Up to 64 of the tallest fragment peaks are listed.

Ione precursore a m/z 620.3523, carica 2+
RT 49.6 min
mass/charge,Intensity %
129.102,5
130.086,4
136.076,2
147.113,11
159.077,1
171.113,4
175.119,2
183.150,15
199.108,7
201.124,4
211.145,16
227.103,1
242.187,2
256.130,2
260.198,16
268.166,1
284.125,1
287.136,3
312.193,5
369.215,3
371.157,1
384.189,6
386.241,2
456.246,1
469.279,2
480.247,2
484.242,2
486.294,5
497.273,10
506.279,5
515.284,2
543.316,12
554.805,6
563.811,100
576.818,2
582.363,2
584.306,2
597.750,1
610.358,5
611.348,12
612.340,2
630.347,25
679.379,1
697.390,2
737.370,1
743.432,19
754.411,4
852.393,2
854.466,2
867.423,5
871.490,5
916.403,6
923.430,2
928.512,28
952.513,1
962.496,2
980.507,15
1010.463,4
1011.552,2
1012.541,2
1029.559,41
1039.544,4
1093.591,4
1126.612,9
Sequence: LPTGQLSGPEIK
Confidence: 99%
Alternatives: n/a
PTMs: none
Monoisotopic mass: 1238.6871 Da
Error: +2.4 ppm
Matched intensity: 93%
Bond coverage: 10 of 11
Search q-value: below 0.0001
Observed mass: 1238.690 Da
Order not shown by the fragments: P9-E10
Peak annotations: y1-H2O (129.10) | y1-NH3 (130.09) | y1 (147.11) | TG internal (159.08) | PT-CO internal (171.11) | a2 (183.15) | PT internal (199.11) | LS internal (201.12) | b2 (211.15) | PE internal (227.10) | y2-H2O (242.19) | PTG internal (256.13) | y2 (260.20) | GPE internal (284.13) | TGQ internal (287.14) | b3 (312.19) | b4 (369.22) | SGPE internal (371.16) | PTGQ internal (384.19) | y9-NH3^2 (456.25) | a5 (469.28) | b5-NH3 (480.25) | y4 (486.29) | b5 (497.27) | y10-H2O^2 (506.28) | y10^2 (515.28) | y5 (543.32) | y11-H2O^2 (554.81) | y11^2 (563.81) | a6 (582.36) | PTGQLS internal (584.31) | b6 (610.36) | parent-H2O^2 (611.35) | y6-H2O (612.34) | y6 (630.35) | b7-H2O (679.38) | b7 (697.39) | y7 (743.43) | b8 (754.41) | y8-NH3 (854.47) | y8 (871.49) | y9 (928.51) | a10 (952.51) | b10-H2O (962.50) | b10 (980.51) | y10-H2O (1011.55) | y10-NH3 (1012.54) | y10 (1029.56) | b11 (1093.59) | y11 (1126.61)

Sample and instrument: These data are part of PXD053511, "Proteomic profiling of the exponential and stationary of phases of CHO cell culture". Sampled organism(s): Cricetulus griseus. Peptides were generated by digestion with trypsin. Recorded with HCD fragmentation (instrument: Orbitrap Eclipse).